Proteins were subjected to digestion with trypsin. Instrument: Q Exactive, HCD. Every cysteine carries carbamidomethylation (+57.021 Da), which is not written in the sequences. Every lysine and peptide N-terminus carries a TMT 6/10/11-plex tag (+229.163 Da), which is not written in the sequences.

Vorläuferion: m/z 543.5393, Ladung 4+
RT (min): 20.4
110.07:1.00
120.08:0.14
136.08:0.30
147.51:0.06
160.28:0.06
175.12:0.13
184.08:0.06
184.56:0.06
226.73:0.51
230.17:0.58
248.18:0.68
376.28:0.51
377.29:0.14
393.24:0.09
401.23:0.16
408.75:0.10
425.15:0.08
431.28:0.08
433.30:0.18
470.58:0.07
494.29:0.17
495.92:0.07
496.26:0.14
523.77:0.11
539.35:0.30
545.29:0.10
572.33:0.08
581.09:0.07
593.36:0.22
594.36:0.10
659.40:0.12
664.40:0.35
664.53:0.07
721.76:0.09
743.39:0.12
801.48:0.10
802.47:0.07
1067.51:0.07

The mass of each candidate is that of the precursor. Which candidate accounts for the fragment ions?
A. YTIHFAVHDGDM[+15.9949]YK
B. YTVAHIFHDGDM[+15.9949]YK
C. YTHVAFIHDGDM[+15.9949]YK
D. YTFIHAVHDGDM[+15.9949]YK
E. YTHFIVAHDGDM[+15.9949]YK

Answer B: YTVAHIFHDGDM[+15.9949]YK.

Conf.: very strong
Annotated peaks:
110.07 immonium H
120.08 immonium F
136.08 immonium Y
230.17 tag ion
376.28 y1
377.29 y1 isotope
393.24 b1
401.23 b5++
425.15 HDGD internal
494.29 b2
495.92 b11+++
539.35 y2
593.36 b3
594.36 b3 isotope
664.40 b4
743.39 b11++
801.48 b5